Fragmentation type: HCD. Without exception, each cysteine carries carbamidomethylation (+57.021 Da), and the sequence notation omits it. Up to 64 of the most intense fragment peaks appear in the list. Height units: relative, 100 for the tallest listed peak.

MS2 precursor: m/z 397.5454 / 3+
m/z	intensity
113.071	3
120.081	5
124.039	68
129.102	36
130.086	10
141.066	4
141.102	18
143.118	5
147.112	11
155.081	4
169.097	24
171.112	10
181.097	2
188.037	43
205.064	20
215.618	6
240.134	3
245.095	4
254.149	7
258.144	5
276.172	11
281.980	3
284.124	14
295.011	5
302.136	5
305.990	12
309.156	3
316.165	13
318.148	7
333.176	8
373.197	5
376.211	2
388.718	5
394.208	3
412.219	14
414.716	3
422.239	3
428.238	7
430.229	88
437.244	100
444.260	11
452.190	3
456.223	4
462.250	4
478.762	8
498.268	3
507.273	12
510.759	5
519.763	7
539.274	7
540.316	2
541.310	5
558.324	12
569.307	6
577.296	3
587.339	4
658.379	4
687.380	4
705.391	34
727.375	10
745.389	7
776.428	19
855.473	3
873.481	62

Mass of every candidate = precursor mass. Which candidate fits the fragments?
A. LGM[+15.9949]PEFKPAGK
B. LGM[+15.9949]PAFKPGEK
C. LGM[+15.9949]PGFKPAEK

It is B, LGM[+15.9949]PAFKPGEK. Totals of matched b and y ions: 9 for A, 14 for B and 9 for C.

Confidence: confident
Peak identities: imm(F) (120.08); y1-H2O (129.10); y1-NH3 (130.09); int. PA-CO (141.10); a2 (143.12); y1 (147.11); int. PG (155.08); int. PA (169.10); b2 (171.11); int. GM[+15.9949] (205.06); y4++ (215.62); int. M[+15.9949]P (245.10); b3-CH4SO (254.15); y2-H2O (258.14); int. FK (276.17); int. PGE (284.12); int. PAF (316.17); b3 (318.15); y3 (333.18); parent-CH4SO+++ (376.21); y7++ (388.72); y4-H2O (412.22); b5-CH4SO (422.24); y8-H2O++ (428.24); y4 (430.23); y8++ (437.24); int. PAFK (444.26); y9-CH4SO++ (478.76); y10-CH4SO++ (507.27); y9++ (510.76); y10++ (539.27); y5-H2O (540.32); int. PAFKP (541.31); y5 (558.32); b6-CH4SO (569.31); y6-H2O (687.38); y6 (705.39); y7 (776.43); y8-H2O (855.47); y8 (873.48)